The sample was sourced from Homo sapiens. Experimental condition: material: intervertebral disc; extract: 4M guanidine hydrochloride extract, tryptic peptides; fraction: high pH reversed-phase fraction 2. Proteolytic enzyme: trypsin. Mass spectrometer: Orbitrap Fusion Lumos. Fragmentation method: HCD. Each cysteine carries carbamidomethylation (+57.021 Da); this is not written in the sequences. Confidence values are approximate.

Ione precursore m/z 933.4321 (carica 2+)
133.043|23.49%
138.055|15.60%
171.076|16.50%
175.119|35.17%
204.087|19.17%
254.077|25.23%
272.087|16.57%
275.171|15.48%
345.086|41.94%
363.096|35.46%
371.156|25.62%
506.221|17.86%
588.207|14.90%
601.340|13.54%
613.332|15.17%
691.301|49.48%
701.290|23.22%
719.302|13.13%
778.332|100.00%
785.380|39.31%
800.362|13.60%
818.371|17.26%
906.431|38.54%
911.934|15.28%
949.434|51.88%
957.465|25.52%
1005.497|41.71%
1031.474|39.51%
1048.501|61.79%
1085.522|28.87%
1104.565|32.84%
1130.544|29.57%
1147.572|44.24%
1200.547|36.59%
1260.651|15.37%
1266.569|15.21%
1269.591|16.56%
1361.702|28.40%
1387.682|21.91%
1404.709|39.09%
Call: DSCVGSLVVK[Carbamyl]SGQSEDR
Posterior probability: 90%
Modified residues: carbamylation on K10
Molecular formula: C73H124N24O31S
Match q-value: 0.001
Protein: Complement C3 (C3, P01024)
Protein positions: 557-573
Species: Homo sapiens
Precursor neutral mass: 1864.850 Da
Order not fixed by the main ion series: D1-C3, G5-S6, G12-Q13, S14-D16
Peak assignments:
mz,ion
175.119,y1+
506.221,y4+
691.301,y6+
778.332,y7+
949.434,y8+
1048.501,y9+
1147.572,y10+
1260.651,y11+
1404.709,y13+
363.096,b3+
719.302,b7+
818.371,b8+
1031.474,y9-NH3+
1130.544,y10-NH3+
1387.682,y13-NH3+
345.086,b3-H2O+
588.207,b6-H2O+
701.290,b7-H2O+
800.362,b8-H2O+
133.043,imm. C(cam)